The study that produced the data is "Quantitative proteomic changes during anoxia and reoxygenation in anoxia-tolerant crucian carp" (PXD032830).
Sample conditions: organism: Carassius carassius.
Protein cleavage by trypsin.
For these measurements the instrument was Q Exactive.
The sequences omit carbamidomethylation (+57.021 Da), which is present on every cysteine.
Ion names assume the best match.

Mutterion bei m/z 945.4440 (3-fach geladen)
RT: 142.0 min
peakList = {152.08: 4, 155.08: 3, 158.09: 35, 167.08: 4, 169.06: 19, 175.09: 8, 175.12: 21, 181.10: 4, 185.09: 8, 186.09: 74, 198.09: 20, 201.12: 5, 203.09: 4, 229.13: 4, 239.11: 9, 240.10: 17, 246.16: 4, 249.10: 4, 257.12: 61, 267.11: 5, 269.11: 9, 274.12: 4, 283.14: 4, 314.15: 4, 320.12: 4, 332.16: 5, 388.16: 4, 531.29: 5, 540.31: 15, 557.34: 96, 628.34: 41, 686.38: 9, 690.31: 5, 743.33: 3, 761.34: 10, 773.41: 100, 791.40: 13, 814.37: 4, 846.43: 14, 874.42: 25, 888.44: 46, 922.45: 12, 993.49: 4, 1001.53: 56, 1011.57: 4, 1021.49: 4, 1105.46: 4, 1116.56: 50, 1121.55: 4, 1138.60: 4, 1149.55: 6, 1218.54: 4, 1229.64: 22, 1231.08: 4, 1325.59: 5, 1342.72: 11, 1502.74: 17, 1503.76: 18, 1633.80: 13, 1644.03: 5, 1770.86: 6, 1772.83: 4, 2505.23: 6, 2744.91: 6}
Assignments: 175.12 [y1 +R], 246.16 [y2 +A], 557.34 [y5 +PTI], 686.38 [y6 +E], 773.41 [y7 +S], 888.44 [y8 +D], 1001.53 [y9 +I], 1116.56 [y10 +D], 1229.64 [y11 +L], 1342.72 [y12 +L], 1502.74 [y13 +C], 1633.80 [y14 +M], 1770.86 [y15 +H], 186.09 [b2 +NA], 257.12 [b3 +A], 388.16 [b4 +M], 540.31 [y5-NH3], 169.06 [b2-NH3], 239.11 [b3-H2O], 240.10 [b3-NH3], 158.09 [a2], 229.13 [a3], 175.09 [internal AM-CO], 203.09 [internal AM], 249.10 [internal EH-H2O], 267.11 [internal EH], 269.11 [internal HM], 274.12 [internal CL]
Proposed sequence: NAAMADTFLEHMCLLDIDSEPTIAR [0.99]
PTMs: only the fixed ones; Monoisotopic mass: 2833.3085 Da; Matched intensity: 72%; Precursor neutral mass: 2833.310 Da; Specificity: one end was not made by the enzyme; Residues the ladder does not order: N1-A2, A5-E10, P21-I23